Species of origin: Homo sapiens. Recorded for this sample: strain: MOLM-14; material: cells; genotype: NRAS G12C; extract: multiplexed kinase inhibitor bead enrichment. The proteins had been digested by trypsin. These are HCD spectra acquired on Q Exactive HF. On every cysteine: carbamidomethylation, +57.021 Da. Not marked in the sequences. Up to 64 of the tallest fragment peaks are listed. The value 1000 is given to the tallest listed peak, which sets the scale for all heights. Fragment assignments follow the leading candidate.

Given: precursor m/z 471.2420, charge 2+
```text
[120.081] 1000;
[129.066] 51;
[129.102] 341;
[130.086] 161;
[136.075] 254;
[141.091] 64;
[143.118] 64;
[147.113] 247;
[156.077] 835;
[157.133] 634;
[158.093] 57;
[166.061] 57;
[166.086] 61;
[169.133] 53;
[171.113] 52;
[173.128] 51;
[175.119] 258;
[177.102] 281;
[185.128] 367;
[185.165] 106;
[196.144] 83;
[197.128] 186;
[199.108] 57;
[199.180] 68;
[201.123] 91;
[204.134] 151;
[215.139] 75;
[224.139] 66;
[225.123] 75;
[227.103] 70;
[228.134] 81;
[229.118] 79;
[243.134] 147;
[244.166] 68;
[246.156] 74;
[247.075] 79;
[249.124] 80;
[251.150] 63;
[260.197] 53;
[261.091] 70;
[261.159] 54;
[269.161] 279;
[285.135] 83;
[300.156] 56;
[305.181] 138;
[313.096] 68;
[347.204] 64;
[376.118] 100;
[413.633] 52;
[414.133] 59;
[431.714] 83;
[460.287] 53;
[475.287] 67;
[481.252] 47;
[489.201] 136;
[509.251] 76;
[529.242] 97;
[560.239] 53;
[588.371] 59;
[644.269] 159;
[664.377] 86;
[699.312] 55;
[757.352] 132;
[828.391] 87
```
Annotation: 156.077 = y1 +H; 269.161 = y2 +I; 529.242 = y4 +ME; 644.269 = y5 +D; 757.352 = y6 +L; 828.391 = y7 +A; 185.128 = b2 +LA; 251.150 = y2-18; 157.133 = a2; 300.156 = internal ALD; 376.118 = internal DME; 489.201 = internal LDME
Candidate sequences:
1. LALDMEIH | almost certain, 99%
Modifications: none
Chemical formula: C41H68N10O13S
Calculated mass: 940.4688 Da
Precursor error: +0.7 ppm
Matched intensity: 33%
Cleavages seen: 6 of 7
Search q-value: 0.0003
Protein: Prelamin-A/C (LMNA, P02545)
Protein's organism: Homo sapiens
Peptide ends: one end was not made by the enzyme
Residues the ladder does not order: M5-E6